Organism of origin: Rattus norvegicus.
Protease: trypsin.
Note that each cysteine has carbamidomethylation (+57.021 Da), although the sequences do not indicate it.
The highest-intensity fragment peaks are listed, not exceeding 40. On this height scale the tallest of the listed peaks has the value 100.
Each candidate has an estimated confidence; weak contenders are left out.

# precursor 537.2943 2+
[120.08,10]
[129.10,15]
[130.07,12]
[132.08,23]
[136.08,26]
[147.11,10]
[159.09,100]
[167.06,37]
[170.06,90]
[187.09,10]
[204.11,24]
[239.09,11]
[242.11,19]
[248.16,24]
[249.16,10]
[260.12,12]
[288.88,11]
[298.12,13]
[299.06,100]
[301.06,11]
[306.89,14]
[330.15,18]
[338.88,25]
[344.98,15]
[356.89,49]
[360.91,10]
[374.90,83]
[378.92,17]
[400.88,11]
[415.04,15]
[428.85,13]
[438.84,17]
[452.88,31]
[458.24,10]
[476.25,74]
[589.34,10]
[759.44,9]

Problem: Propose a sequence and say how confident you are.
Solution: WQAVLPMTK
Reliability: 0.99

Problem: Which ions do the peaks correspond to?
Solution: 129.10 y1-H2O, 147.11 y1, 159.09 W immonium, 248.16 y2, 298.12 b2-NH3, 330.15 int. PMT, 458.24 y4-H2O, 476.25 y4, 589.34 y5, 759.44 y7